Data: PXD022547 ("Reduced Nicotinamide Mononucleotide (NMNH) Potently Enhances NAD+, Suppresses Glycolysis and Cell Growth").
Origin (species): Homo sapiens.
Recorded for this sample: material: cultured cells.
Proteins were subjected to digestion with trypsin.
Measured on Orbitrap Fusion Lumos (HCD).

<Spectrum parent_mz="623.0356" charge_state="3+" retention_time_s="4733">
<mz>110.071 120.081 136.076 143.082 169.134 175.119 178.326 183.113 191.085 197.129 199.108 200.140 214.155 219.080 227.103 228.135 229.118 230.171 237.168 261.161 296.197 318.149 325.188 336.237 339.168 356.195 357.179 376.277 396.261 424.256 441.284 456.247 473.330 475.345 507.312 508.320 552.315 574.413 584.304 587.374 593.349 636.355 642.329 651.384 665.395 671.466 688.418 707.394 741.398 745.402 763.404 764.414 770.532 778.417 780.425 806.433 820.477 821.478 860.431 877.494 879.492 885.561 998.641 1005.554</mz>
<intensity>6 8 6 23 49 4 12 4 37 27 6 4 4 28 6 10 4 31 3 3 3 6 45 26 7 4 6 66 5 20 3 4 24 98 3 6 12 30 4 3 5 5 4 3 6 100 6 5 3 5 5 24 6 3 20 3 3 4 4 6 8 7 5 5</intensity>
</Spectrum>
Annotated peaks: 169.134 [internal VP-CO], 191.085 [a2], 197.129 [internal VP], 200.140 [internal VQ-CO], 219.080 [b2], 228.135 [internal VQ], 229.118 [internal LD], 230.171 [tag ion], 296.197 [internal VPV], 318.149 [b3], 325.188 [internal PVQ], 336.237 [y4++], 356.195 [internal QVQ], 357.179 [internal QLD], 376.277 [y1], 424.256 [internal VPVQ], 456.247 [internal VQLD], 475.345 [y2], 552.315 [internal PVQVQ], 574.413 [y3], 642.329 [b6], 665.395 [internal PVQVQL], 671.466 [y4], 741.398 [b7], 770.532 [y5], 885.561 [y6], 998.641 [y7]
Best hit: SMVPVQVQLDVPVVK[TMT6plex] (99%)
Elemental formula: C82[13C]4H148N19[15N]O23S
Calculated mass: 1866.0851 Da
Precursor error: -0.1 ppm
Explained intensity: 72%
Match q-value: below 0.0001
From protein: Regulator of chromosome condensation (RCC1, P18754)
Position in protein: 162-176
Taxon: Homo sapiens
Measured neutral mass: 1866.085 Da